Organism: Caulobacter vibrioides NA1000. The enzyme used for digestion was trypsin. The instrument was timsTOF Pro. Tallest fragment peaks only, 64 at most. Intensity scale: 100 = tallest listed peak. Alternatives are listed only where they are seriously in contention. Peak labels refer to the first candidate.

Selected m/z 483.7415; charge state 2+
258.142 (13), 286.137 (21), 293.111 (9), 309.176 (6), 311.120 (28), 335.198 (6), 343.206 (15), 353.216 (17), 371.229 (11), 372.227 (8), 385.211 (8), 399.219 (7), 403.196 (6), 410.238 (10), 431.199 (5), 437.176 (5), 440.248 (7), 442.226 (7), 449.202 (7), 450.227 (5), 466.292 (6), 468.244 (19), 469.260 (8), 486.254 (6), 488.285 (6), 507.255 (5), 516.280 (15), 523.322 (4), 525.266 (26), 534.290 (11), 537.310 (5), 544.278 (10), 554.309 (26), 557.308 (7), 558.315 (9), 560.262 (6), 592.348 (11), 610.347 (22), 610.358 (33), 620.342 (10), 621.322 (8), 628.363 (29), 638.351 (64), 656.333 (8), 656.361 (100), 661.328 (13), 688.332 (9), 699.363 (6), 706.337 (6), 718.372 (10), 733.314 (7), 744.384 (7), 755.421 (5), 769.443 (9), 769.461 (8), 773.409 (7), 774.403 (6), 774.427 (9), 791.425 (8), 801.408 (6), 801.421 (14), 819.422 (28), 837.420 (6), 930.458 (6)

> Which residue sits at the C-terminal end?
E, glutamate.

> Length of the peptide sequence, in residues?
The peptide has 8 residues.

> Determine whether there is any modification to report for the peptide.
No reportable modification.

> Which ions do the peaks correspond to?
311.120,y2 +YE
837.420,y7
258.142,b2 +EK
371.229,b3 +L
486.254,b4 +D
656.361,b6 +GL
819.422,b7 +Y
293.111,y2-H2O
353.216,b3-H2O
468.244,b4-H2O
525.266,b5-H2O
638.351,b6-H2O
801.408,b7-H2O
628.363,a6
791.425,a7
286.137,int LDG
399.219,int LDGL
449.202,int DGLY

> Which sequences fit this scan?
{"EKLDGLYE": "near certain"}

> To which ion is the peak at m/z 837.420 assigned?
The identity of the m/z 837.420 peak is y7: the last 7 residues (KLDGLYE), charge 1+.

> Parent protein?
Succinate dehydrogenase iron-sulfur subunit (CCNA_03641, A0A0H3CC40), residues 163 to 170.

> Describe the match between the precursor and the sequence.
A theoretical m/z of 483.7426 puts the error at -2.2 ppm.

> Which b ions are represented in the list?
b2, b3, b4, b6 and b7.